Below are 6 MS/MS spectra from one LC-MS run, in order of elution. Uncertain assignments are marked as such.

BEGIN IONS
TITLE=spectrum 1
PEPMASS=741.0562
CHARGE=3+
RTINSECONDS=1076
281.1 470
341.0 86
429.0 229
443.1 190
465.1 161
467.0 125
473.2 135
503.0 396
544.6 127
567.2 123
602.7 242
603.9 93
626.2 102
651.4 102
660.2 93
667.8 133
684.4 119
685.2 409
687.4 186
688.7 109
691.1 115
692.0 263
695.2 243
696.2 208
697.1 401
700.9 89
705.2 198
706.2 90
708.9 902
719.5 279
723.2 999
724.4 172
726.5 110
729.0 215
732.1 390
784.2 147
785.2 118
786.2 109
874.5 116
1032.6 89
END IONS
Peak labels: y2 at 473.2 | y6^2 at 602.7 | y7^2 at 660.2 | b4 at 732.1 | b7^2 at 567.2 | b10^2 or a5 at 874.5
Matches: {"(tmt)-EEEDK(ac)DDEEK(tmt)PK(tmt) isolated at M+1": "98%"}
PTMs: a TMT 6/10/11-plex tag on the N-terminus, acetylation on K5, a TMT 6/10/11-plex tag on K10 and a TMT 6/10/11-plex tag on K12
Molecular formula: C86[13C]12H157N18[15N]3O36
Monoisotopic mass: 2219.1414 Da
Matched intensity: 12%
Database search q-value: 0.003

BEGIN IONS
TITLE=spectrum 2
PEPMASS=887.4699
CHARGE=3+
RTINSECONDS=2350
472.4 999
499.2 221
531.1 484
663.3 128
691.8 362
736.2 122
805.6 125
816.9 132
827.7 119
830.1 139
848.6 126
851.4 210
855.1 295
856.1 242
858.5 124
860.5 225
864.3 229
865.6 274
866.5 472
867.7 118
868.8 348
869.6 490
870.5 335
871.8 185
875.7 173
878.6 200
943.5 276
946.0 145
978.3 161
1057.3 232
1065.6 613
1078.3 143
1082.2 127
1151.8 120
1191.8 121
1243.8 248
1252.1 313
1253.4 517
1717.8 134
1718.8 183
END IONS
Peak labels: y4 at 499.2 | y6 at 943.5 | y6^2 at 472.4 | y10^2 at 663.3 | y19^2 at 1065.6 | y21^2 at 1151.8 | b3 at 531.1 | b9 at 1078.3 | b16 at 1717.8 | b21^2 at 1243.8 | b14-H2O^2 at 736.2 | y11^2 or y18^3 at 691.8
Matches: {"(tmt)-EGN(deam)GTSNSTLSGPGLDSK(tmt)PGK(ac)R": "40%", "something unlisted": "60%"}

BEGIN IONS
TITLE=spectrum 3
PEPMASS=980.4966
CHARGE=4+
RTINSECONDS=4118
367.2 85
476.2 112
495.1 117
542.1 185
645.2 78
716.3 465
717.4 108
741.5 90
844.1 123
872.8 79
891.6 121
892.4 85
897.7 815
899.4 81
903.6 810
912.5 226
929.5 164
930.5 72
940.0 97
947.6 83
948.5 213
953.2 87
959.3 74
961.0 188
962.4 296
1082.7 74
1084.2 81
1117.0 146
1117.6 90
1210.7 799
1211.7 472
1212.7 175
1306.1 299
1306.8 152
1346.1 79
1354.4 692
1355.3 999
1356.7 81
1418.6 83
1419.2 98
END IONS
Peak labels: y7 at 948.5 | y13^2 at 741.5 | y21^2 at 1117.0 | y25^2 at 1306.1 | y26^2 at 1354.4 | y27^2 at 1418.6 | b4 at 645.2 | b5 at 716.3 | b7 at 912.5 | b8 at 1082.7 | b8^2 at 542.1 | b9 at 1210.7 | b15^2 at 892.4 | b5 iso1 at 717.4 | b9 iso1 at 1211.7
Matches: {"(tmt)-ISQSAPVK(ac)QPPPLAPQSPQGGVMGGSNSNQQQQM(ox)R isolated at M+2": "40%", "(tmt)-ISQSAPVK(ac)QPPPLAPQSPQGGVMGGSN(deam)SNQQQQM(ox)R isolated at M+1": "25%", "(tmt)-ISQSAPVK(ac)QPPPLAPQSPQ(deam)GGVMGGSNSNQQQQM(ox)R isolated at M+1": "10%", "(tmt)-ISQSAPVK(ac)QPPPLAPQSPQGGVM(ox)GGSNSNQQQQMR isolated at M+2": "5%", "something unlisted": "20%"}

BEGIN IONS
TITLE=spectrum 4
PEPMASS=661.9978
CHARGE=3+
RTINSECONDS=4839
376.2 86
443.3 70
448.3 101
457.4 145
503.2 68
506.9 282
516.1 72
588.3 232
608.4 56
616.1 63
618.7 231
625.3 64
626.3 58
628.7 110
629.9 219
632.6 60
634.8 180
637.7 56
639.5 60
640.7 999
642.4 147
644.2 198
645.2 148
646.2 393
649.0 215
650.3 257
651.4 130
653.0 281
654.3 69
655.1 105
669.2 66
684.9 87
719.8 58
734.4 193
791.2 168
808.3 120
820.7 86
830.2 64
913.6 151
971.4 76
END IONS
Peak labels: y4 at 516.1 | y6 at 808.3 | y7 at 971.4 | b5^2 at 457.4 | b6^2 at 506.9 | b7^2 at 588.3 | b9^2 at 734.4 | b10^2 or y6-NH3 at 791.2
Matches: {"(tmt)-HWC(cam)SIVYYELNNR isolated at M+1": "99%"}
PTMs: a TMT 6/10/11-plex tag on the N-terminus and carbamidomethylation on C3
Molecular formula: C87[13C]4H132N23[15N]O24S
Monoisotopic mass: 1981.9672 Da
Matched intensity: 21%
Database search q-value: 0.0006

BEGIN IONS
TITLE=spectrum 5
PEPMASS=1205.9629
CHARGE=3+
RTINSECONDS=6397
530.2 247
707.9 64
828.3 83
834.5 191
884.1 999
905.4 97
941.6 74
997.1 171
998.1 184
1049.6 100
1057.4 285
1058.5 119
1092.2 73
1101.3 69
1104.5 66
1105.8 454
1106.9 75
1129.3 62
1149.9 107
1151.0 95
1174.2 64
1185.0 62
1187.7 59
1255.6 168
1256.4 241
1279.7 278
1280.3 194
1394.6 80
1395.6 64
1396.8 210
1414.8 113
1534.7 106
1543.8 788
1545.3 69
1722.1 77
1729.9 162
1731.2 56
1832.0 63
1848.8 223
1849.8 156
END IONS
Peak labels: y7 at 905.4 | y12 at 1414.8 | y12^2 at 707.9 | y14^2 at 834.5 | y15^2 at 884.1 | y16^2 at 941.6 | y18^2 at 1049.6 | y22^2 at 1279.7 | y24^2 at 1394.6 | y27^2 at 1543.8 | b3 at 530.2 | b6 at 828.3 | b8 at 1057.4 | b15 at 1848.8 | b18^2 at 1101.3 | b21^2 at 1255.6 | y12-H2O at 1396.8 | y17-H2O^2 at 997.1 | b18-H2O^2 at 1092.2 | y9 or y19^2 at 1105.8 | y20^2 or b19^2 at 1149.9 | y27-NH3^2 or y27-H2O^2 at 1534.7 | b8 iso1 at 1058.5 | b15 iso1 at 1849.8
Matches: {"(tmt)-GQDGLQNDFLSISEDVPRPPDTVSTGK(ac)GGK(tmt) isolated at M+1": "90%"}
PTMs: a TMT 6/10/11-plex tag on the N-terminus, acetylation on K27 and a TMT 6/10/11-plex tag on K30
Molecular formula: C150[13C]8H254N40[15N]2O54
Monoisotopic mass: 3613.8630 Da
Matched intensity: 77%
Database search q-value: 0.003

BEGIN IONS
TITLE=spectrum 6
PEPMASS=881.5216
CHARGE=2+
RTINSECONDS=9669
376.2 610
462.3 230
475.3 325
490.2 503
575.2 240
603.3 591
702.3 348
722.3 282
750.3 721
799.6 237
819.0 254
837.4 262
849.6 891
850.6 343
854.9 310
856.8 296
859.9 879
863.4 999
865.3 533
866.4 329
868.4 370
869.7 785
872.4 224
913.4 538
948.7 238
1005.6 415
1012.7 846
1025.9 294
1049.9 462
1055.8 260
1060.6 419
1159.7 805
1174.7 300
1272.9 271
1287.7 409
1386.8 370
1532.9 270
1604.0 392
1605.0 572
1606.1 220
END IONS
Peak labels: y1 at 376.2 | y2 at 475.3 | y4 at 702.3 | y5 at 849.6 | y6 at 1012.7 | y7 at 1159.7 | y8 at 1272.9 | b2 at 490.2 | b3 at 603.3 | b4 at 750.3 | b5 at 913.4 | b6 at 1060.6 | b7 at 1174.7 | b8 at 1287.7 | b9 at 1386.8 | a2 at 462.3 | a3 at 575.2 | a4 at 722.3 | p-H2O^2 at 872.4 | y5 iso1 at 850.6
Matches: {"(tmt)-PYLFYFNIVK(tmt)": "99%"}
PTMs: a TMT 6/10/11-plex tag on the N-terminus and a TMT 6/10/11-plex tag on K10
Molecular formula: C84[13C]8H134N14[15N]2O18
Monoisotopic mass: 1761.0271 Da
Precursor mass error: +0.9 ppm
Matched intensity: 53%
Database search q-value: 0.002

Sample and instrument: Sample species: Homo sapiens. Cell lysates digested, acetyl-lysine peptides enriched with an antibody, TMT-10plex labelled with a pooled bridge channel, analysed by LC-MS/MS on an Orbitrap Fusion. Experimental condition: material: cells; health: high grade serous ovarian cancer; extract: acetyl-lysine peptide enrichment (acetylome); multiplexed conditions: cell line pairs (platinum-sensitive and resistant), carboplatin 8 h, 24 h or vehicle, plus bridge channel. The digesting enzyme was trypsin. The instrument in this experiment was Orbitrap Fusion; ions were fragmented by CID. MS2 resolution: low (0.5 m/z tolerance).